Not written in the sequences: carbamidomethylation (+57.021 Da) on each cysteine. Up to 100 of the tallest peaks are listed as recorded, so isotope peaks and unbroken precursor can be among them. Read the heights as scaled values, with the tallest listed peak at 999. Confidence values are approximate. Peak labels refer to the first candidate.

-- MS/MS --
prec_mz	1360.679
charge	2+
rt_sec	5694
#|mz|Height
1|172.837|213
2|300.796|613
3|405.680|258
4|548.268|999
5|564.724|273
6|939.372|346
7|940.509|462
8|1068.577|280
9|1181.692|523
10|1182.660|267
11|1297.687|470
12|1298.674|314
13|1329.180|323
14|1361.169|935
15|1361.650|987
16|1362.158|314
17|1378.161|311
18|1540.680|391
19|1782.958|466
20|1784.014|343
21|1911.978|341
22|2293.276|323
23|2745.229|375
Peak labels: y5 = 548.268, y8 +EM(+15.99)D = 939.372, b8 = 940.509, b10 +KI = 1181.692
Ranking:
- KLNVVEQEKIDQLMIEM(+15.99)DGTENK | 55%
- KLNVVEQEKIDQLM(+15.99)IEMDGTENK | 5%
- anything else | 40%
Precursor neutral mass: 2719.343 Da

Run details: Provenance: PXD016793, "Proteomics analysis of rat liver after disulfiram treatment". The sample material stems from Rattus norvegicus. The digestion used trypsin. Acquired on Q Exactive with HCD.